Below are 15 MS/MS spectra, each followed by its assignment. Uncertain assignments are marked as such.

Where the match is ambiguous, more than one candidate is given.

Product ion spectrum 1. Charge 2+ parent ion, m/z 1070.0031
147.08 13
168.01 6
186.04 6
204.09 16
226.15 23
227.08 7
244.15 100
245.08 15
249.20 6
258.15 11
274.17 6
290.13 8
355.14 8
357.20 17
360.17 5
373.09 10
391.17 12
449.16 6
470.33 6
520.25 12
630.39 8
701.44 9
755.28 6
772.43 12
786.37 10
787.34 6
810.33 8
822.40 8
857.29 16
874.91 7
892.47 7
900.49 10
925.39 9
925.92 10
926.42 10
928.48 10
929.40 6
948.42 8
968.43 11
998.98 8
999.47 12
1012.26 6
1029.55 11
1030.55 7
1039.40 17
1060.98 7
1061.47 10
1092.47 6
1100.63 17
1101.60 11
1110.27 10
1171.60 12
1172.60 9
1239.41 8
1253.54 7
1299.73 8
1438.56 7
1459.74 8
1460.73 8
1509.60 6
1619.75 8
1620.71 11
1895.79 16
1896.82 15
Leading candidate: no peptide assigned
Observed mass: 2137.992 Da

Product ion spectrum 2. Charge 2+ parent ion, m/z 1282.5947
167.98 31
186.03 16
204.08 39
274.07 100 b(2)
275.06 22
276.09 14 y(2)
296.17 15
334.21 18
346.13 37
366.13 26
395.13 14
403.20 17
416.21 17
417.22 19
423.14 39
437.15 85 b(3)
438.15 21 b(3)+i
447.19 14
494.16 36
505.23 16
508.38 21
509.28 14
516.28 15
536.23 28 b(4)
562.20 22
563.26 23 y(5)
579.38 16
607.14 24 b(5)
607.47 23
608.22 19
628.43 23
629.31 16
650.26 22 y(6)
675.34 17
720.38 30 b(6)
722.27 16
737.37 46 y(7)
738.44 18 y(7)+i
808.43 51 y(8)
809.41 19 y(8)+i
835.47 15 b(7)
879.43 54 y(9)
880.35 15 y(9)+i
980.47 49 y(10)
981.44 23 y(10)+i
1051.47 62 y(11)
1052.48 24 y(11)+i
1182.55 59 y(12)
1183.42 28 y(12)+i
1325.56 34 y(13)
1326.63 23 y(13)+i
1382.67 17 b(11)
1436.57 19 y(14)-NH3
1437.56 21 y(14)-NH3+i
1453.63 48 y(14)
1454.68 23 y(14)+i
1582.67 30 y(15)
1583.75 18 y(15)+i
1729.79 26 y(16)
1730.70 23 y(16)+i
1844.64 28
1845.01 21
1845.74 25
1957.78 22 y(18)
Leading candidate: LC[+57.0215]YVALDFEQE[+14.0157]MATAASSSSLEK
Certainty: 0.90
Error: -2.9 ppm; Observed mass: 2563.175 Da

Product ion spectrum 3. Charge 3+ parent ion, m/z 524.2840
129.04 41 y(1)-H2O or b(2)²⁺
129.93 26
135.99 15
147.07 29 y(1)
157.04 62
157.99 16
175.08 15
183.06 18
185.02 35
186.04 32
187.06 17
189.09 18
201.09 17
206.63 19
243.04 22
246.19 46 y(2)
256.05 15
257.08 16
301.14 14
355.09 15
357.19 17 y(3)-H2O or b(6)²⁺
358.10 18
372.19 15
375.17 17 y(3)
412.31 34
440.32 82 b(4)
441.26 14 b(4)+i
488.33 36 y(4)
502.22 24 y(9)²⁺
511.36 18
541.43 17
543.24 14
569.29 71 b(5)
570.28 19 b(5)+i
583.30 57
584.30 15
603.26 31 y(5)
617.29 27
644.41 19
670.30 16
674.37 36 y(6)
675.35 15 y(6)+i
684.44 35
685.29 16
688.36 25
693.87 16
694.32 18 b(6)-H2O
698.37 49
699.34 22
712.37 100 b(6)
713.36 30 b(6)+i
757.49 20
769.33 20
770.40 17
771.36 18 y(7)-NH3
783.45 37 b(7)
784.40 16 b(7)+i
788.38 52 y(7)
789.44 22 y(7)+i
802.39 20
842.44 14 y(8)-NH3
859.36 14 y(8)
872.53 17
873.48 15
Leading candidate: VRALEE[+14.0157]ANADLEVK
Certainty: 0.35
Next best: VRALE[+14.0157]EANADLEVK [0.35]; VR[+14.0157]ALEEANADLEVK [0.15]
Positional isomers that this scan does not fully resolve.
Observed mass: 1569.830 Da

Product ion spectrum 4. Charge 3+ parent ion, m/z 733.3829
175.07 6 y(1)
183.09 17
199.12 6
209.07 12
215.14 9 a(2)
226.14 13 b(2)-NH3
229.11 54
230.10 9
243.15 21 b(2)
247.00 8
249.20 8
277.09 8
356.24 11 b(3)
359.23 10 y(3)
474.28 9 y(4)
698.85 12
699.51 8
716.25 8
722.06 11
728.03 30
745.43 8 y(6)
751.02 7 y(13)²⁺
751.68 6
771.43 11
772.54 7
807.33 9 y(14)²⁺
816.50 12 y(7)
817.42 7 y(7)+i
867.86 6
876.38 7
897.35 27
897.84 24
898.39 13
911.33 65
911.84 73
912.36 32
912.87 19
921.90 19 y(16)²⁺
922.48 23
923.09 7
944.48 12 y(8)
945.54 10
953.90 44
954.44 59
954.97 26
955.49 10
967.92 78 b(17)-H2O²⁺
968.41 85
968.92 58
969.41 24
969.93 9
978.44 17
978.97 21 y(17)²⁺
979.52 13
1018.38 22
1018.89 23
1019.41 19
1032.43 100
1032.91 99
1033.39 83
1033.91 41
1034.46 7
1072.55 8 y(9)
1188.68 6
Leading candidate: NKLNDLEDALQQAKE[+14.0157]DLAR
Certainty: 0.70
Next best: NKLNDLEDALQQAK[+14.0157]EDLAR [0.15]; NKLNDLEDALQQAKED[+14.0157]LAR [0.05]
Positional isomers that this scan does not fully resolve.
Source protein: Keratin, type II cytoskeletal 1 (KRT1, P04264); Protein positions: 442-460; Observed mass: 2197.127 Da

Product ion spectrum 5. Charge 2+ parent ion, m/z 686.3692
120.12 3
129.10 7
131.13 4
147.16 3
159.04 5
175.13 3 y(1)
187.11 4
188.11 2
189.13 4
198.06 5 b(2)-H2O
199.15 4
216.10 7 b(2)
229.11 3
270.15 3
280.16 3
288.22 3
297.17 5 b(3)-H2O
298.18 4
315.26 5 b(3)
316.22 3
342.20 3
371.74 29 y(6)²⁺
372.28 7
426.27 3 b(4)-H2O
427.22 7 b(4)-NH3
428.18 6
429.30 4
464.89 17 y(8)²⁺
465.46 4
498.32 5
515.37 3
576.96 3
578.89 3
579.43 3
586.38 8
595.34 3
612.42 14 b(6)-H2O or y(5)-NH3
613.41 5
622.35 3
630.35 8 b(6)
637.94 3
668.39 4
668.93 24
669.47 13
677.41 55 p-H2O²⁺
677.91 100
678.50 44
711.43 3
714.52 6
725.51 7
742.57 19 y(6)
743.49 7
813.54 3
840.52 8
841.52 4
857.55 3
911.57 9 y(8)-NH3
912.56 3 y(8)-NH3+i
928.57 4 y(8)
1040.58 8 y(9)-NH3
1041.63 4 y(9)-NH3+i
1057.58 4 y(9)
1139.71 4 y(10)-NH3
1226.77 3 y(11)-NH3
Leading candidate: QSVEADINGLR[+14.0157]R
Certainty: 0.75
Next best: QSVEADINGLRR[+14.0157] [0.10]
Positional isomers that this scan does not fully resolve.
Observed mass: 1370.724 Da

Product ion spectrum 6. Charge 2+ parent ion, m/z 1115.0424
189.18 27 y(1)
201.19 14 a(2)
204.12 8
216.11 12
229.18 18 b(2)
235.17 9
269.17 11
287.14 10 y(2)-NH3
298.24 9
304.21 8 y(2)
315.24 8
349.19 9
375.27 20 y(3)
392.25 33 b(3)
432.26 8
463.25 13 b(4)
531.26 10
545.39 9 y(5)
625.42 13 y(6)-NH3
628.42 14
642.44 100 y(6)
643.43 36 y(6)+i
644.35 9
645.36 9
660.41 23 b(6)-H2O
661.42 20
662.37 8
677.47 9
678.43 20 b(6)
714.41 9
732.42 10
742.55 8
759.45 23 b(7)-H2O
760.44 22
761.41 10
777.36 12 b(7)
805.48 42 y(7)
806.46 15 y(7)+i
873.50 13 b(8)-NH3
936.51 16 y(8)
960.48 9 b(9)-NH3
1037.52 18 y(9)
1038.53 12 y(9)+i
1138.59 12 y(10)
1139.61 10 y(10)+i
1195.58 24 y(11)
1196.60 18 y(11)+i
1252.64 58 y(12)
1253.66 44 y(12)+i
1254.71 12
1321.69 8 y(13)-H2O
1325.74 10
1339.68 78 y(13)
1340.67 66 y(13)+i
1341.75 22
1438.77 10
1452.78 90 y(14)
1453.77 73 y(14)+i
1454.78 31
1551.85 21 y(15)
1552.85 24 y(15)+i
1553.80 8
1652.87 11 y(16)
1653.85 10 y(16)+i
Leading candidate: DLYANTVLSGGTTMYPGIADR[+14.0157]
Certainty: 0.70
Next best: DLYANTVLSGGTTMYPGIAD[+14.0157]R [0.15]
Positional isomers that this scan does not fully resolve.
Observed mass: 2228.070 Da

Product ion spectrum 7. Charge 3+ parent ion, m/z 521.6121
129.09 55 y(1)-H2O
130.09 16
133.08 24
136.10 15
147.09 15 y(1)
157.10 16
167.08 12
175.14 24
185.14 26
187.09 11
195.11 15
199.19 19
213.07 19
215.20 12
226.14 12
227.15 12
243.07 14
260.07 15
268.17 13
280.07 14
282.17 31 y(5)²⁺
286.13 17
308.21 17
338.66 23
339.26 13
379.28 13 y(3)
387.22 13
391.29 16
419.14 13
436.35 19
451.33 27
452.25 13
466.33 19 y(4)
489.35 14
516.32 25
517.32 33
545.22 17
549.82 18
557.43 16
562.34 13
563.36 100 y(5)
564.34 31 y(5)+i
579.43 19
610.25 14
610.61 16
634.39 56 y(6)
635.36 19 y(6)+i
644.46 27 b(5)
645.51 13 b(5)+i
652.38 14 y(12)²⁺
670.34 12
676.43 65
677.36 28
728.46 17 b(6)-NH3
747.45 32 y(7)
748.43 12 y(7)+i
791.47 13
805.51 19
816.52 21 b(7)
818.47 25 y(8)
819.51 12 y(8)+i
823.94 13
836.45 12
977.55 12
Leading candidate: MQKE[+14.0157]ITALAPSTMK
Certainty: 0.65
Next best: MQK[+14.0157]EITALAPSTMK [0.15]
Positional isomers that this scan does not fully resolve.
Observed mass: 1561.814 Da

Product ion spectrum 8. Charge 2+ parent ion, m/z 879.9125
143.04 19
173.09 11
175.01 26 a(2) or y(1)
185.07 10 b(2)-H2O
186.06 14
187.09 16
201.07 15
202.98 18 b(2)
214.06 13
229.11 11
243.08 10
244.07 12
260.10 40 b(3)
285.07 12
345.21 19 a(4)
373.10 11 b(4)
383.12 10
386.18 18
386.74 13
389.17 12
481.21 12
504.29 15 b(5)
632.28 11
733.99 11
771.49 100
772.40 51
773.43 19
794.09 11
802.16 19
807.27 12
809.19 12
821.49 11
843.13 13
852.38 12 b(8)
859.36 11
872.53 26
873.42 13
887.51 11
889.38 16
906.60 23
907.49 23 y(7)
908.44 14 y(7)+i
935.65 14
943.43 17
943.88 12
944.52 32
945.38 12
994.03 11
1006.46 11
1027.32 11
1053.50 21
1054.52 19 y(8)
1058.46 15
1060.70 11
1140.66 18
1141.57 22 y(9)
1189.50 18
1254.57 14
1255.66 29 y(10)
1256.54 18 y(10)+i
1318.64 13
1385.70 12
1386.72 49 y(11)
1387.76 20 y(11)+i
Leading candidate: AMGIMNSFLN[+0.9840]DIFER
Certainty: 0.80
Next best: AMGIMN[+0.9840]SFLNDIFER [0.05]
Positional isomers that this scan does not fully resolve.
Observed mass: 1757.810 Da

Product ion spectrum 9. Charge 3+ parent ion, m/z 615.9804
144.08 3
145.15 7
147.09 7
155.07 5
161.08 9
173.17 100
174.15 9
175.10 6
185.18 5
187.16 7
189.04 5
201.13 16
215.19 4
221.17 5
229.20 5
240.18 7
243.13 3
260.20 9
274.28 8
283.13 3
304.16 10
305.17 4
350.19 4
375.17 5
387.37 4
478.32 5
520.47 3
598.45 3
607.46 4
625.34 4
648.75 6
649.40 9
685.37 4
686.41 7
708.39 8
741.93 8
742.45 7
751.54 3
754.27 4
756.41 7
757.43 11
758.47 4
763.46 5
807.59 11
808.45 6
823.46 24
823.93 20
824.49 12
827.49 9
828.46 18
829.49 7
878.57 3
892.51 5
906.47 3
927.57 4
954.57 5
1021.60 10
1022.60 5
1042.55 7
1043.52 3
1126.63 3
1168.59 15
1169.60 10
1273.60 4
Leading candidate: unknown
Observed mass: 1844.919 Da

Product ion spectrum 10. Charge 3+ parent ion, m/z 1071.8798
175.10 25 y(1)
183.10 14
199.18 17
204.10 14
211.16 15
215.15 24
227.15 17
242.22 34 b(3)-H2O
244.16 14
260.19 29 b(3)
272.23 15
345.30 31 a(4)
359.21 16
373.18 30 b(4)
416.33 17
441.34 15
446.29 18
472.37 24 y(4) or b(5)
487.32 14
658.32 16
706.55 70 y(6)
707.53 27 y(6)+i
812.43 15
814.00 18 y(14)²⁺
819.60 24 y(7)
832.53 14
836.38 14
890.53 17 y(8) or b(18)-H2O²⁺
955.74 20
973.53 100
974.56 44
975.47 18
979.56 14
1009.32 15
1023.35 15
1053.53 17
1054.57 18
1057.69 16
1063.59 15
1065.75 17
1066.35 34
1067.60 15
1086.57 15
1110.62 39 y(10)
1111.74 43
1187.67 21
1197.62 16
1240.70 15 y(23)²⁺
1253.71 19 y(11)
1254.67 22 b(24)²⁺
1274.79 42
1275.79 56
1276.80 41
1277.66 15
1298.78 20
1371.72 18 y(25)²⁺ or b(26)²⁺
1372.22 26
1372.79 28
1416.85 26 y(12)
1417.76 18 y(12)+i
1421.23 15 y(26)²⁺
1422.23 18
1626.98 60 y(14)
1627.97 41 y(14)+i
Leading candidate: TTGIVM[+15.9949]DSGDGVTHTVPIYE[+14.0157]GYALPHAILR
Certainty: 0.40
Observed mass: 3212.618 Da

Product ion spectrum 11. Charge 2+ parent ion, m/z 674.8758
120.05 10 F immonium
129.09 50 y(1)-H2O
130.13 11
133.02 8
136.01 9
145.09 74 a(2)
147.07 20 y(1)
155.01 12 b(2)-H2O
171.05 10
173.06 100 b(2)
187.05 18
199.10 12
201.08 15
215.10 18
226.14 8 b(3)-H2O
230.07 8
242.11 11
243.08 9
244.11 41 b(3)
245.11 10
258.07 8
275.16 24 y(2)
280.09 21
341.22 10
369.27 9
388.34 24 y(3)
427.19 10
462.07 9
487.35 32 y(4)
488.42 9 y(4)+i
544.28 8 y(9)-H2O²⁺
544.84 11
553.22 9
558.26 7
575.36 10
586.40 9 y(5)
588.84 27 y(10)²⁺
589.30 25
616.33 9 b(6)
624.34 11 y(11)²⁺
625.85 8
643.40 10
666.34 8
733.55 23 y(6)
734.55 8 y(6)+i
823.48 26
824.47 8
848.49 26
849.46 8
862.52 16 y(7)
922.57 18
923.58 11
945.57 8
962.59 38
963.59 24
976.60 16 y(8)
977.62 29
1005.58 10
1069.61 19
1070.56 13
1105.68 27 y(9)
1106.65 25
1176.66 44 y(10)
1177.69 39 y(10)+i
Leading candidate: TAAENEFVVLKK
Certainty: 0.50
Next best: TAAE[+14.0157]NDFVVLKK [0.40]
More than one peptide fits the precursor and some of the fragments.
Observed mass: 1347.737 Da

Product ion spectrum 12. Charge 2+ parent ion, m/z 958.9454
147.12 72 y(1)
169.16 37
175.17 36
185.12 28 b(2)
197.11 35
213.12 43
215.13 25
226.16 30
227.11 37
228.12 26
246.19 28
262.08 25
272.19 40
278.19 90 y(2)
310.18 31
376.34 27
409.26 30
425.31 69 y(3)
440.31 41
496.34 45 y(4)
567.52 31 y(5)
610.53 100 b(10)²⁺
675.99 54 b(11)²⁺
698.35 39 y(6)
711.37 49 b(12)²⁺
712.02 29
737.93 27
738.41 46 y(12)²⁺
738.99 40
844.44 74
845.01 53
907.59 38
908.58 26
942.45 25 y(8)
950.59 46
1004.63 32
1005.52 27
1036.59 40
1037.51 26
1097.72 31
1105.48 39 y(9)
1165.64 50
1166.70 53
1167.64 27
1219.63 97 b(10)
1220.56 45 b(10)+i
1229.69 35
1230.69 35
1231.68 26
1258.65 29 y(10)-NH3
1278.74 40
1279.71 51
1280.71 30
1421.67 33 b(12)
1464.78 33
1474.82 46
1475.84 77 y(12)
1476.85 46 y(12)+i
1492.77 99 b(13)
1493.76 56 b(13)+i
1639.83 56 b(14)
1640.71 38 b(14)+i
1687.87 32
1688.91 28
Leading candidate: LAEQAER[+14.0157]YEDMAAFMK
Certainty: 0.30
Next best: LAEQAE[+14.0157]RYEDMAAFMK [0.25]; LAEQAERYE[+14.0157]DMAAFMK [0.15]; LAEQAERYED[+14.0157]MAAFMK [0.10]
Positional isomers that this scan does not fully resolve.
Source protein: 14-3-3 protein sigma (SFN, P31947); Protein positions: 12-27; Observed mass: 1915.876 Da

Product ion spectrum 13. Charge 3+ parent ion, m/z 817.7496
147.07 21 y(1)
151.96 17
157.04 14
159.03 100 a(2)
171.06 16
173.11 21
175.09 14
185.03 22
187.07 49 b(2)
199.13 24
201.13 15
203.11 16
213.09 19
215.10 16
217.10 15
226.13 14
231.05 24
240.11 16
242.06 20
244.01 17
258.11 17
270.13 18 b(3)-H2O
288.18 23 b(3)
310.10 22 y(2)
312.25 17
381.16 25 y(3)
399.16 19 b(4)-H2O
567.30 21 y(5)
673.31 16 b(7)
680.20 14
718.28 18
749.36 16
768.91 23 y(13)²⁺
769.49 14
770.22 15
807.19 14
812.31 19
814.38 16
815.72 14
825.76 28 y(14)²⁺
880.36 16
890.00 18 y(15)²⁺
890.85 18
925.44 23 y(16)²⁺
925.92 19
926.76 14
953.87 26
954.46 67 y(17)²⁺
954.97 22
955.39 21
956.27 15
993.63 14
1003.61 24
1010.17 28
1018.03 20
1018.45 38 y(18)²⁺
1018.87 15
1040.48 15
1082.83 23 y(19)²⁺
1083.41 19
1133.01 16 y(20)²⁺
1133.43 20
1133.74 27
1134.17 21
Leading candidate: SVTEQGAELSNE[+14.0157]ERNLLSVAYK
Certainty: 0.30
Next best: SVTEQGAELSNEE[+14.0157]RNLLSVAYK [0.30]; SVTEQGAELSNEER[+14.0157]NLLSVAYK [0.25]; SVTEQGAE[+14.0157]LSNEERNLLSVAYK [0.05]
Positional isomers that this scan does not fully resolve.
Source protein: 14-3-3 protein zeta/delta (YWHAZ, P63104); Protein positions: 28-49; Observed mass: 2450.227 Da

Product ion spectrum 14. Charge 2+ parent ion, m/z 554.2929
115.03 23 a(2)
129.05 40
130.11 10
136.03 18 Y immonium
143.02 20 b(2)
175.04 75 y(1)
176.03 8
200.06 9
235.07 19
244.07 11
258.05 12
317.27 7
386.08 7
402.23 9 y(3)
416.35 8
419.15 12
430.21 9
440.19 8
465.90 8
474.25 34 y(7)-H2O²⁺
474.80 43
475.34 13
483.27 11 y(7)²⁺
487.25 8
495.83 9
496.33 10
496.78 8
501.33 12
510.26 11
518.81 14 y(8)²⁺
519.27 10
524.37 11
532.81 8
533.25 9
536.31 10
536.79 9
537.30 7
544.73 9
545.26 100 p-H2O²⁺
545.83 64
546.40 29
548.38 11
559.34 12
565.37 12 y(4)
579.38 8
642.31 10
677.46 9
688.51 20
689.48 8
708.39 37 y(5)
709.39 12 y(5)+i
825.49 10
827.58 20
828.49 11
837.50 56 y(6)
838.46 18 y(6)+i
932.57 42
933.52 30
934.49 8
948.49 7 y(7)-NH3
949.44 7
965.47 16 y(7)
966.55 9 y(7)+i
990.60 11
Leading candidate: AAQEE[+14.0157]YVKR
Certainty: 0.60
Next best: AAQEEYVK[+14.0157]R [0.25]
Positional isomers that this scan does not fully resolve.
Source protein: Fructose-bisphosphate aldolase A (ALDOA, P04075); Protein positions: 323-331; Observed mass: 1106.571 Da

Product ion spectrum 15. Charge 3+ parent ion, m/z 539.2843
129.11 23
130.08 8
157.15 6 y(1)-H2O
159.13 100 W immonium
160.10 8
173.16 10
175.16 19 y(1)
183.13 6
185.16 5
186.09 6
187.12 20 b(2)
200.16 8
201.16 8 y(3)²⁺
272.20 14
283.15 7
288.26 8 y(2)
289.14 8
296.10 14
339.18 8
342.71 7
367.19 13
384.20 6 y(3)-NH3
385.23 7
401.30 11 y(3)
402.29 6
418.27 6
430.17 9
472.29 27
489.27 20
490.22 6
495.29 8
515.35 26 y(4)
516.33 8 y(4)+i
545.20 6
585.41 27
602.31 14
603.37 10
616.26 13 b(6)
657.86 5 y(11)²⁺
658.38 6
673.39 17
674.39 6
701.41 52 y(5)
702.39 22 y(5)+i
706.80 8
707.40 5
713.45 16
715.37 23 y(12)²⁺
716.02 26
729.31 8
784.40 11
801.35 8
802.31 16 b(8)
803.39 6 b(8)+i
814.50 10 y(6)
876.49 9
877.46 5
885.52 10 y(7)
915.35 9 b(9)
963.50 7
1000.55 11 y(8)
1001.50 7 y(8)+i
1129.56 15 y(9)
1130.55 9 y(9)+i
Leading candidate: SVN[+0.9840]GKEDAIWNLLR
Certainty: 0.95
Error: -3.4 ppm; Source protein: Lactotransferrin (LTF, P02788); Protein positions: 278-291; Observed mass: 1614.831 Da

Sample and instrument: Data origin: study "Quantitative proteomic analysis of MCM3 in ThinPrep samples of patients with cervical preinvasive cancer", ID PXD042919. The sample comes from Homo sapiens. Pilot clinical proteomics study testing whether proteins measured in residual ThinPrep cervical cytology samples (notably MCM3 and EVPL) can discriminate women with no lesion (NILM), ASC-US and low-grade lesion or worse (≥LSIL). These runs are the label-free DDA shotgun analyses of individual patient ThinPrep samples, measured in monthly batches on two Orbitrap instruments; targeted PRM was used for quantification. Digestion was done with trypsin. Fragment tolerance: 0.5 m/z.